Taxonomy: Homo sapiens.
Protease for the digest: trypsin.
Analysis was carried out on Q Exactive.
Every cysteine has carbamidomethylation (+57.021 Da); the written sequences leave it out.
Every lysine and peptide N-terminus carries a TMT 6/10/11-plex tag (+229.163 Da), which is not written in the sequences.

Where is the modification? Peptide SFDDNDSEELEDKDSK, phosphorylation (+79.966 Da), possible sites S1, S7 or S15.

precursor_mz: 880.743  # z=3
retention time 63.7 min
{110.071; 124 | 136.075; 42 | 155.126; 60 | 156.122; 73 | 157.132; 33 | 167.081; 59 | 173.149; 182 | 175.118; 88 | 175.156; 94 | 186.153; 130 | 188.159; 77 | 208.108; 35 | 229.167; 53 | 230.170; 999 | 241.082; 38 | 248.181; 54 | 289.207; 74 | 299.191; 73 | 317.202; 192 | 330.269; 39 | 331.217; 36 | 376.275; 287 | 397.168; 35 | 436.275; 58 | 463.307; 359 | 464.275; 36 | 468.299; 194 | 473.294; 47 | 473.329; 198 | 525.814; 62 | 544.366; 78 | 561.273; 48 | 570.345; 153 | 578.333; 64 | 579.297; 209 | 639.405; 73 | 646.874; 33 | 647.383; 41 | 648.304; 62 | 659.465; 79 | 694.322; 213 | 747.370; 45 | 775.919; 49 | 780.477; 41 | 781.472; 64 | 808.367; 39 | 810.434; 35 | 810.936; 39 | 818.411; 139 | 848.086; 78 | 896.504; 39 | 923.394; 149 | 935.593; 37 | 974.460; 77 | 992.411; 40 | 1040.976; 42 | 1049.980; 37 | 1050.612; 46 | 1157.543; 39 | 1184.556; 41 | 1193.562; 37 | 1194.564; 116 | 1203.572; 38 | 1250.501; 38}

The site of modification is S7; the peptide is SFDDNDS(ph)EELEDKDSK. On the basis of b1 at 317.202, b3 at 579.297 and b4 at 694.322, the site that fits is S7, not S1. The fragment evidence, y2 at 463.307, y4 2+ at 468.299 and y3 at 578.333, agrees with S7 but not with S15.

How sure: 99%
Fragment assignments: 230.170 is whole tag, 289.207 is a1, 317.202 is b1, 376.275 is y1, 436.275 is a2, 463.307 is y2, 464.275 is b2, 468.299 is y4 2+, 525.814 is y5 2+, 578.333 is y3, 579.297 is b3, 646.874 is y7 2+, 694.322 is b4, 775.919 is y9 2+, 808.367 is b5, 810.434 is y10-H3PO4 2+, 810.936 is y10-H3PO4 2+ M+1, 848.086 is parent-H3PO4 3+, 923.394 is b6, 935.593 is y4, 992.411 is b7-H3PO4, 1050.612 is y5, 1250.501 is b9-H3PO4